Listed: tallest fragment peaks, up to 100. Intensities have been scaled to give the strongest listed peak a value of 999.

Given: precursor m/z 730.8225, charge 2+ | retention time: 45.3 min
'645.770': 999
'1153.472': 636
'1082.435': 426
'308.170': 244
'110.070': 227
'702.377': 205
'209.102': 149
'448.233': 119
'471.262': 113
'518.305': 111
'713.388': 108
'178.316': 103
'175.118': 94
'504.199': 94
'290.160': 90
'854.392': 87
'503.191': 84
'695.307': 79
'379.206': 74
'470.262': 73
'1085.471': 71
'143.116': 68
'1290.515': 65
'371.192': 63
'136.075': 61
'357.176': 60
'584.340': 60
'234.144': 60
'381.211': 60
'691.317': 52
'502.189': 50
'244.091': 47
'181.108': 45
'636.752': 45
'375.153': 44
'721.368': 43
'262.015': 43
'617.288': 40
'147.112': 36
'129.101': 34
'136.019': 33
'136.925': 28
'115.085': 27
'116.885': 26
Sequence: AVHAC[Nethylmaleimide]YQDMAAR
Certainty: 0.99
Mods: N-ethylmaleimide on C5
Formula: C61H93N19O19S2
Calculated mass: 1459.6337 Da
Intensity explained: 68%
Bonds covered: 8 of 11
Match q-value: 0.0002
Precursor neutral mass: 1459.630 Da
Order not shown by the fragments: Q7-D8, M9-A11
Assigned peaks: y10^2 (645.77); y9 (1153.47); y8 (1082.44); b3 (308.17); imm. H (110.07); internal HA (209.10); y4 (448.23); y1 (175.12); b3-H2O (290.16); y7 (854.39); y11^2 (695.31); b4 (379.21); a2 (143.12); y10 (1290.52); imm. Y (136.08); y6 (691.32); internal QD (244.09); internal HA-CO (181.11)

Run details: Species in the dataset: Yarrowia lipolytica and Rhodotorula toruloides. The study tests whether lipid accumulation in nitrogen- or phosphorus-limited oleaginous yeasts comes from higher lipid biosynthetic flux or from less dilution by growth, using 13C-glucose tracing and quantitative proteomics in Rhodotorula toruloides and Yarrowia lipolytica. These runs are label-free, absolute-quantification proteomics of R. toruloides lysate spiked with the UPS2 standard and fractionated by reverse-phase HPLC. Sample details: strain: IFO0880; material: cells; method: label-free data-dependent acquisition, Orbitrap Fusion Lumos. The proteins had been digested by trypsin. Dissociation method: HCD.